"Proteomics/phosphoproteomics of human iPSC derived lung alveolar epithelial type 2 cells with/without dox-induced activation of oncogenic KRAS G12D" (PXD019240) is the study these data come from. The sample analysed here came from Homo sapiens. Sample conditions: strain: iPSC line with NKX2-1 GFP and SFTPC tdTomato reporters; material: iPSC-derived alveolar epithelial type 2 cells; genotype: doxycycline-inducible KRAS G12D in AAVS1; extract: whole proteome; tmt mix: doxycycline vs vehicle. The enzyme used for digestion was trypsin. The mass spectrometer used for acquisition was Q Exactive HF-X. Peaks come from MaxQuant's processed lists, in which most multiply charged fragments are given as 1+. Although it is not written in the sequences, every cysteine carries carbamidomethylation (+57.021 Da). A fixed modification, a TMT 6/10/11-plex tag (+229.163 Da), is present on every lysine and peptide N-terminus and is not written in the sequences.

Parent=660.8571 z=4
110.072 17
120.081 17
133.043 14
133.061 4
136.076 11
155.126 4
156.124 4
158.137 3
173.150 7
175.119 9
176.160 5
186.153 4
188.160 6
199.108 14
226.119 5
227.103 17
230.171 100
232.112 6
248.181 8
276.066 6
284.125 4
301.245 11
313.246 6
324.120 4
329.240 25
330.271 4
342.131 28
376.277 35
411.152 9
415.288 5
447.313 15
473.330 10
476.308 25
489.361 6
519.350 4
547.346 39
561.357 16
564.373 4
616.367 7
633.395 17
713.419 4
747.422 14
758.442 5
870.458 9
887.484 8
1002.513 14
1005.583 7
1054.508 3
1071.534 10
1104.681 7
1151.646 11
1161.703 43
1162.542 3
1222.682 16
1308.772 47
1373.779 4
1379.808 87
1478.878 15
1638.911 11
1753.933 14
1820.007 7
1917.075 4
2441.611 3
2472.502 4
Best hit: VFANPEDCVAFGKGENAK
Conf.: very high
Elemental formula: C109[13C]12H189N26[15N]3O34S; Source protein: Microsomal glutathione S-transferase 1 (MGST1, P10620); Taxon: Homo sapiens; Precursor neutral mass: 2639.399 Da; Order taken from the database: N4-P5, G14-E15
Annotation: 120.08: imm. F | 133.04: imm. C(cam) | 199.11: int(PE-28) | 227.10: int(PE) | 230.17: tag ion | 276.07: int(DC) | 301.25: a1 | 324.12: int(PED-18) | 329.24: b1 | 342.13: int(PED) | 376.28: y1 | 415.29: int(GK) | 447.31: y2 | 476.31: b2 | 519.35: a3 | 547.35: b3 | 561.36: y3 | 633.40: int(AFGK) | 747.42: y5 | 758.44: b5 | 870.46: b6-17 | 887.48: b6 | 1002.51: b7 | 1104.68: y6 | 1161.70: y7 | 1162.54: b8 | 1308.77: y8 | 1379.81: y9 | 1478.88: y10 | 1638.91: y11 | 1753.93: y12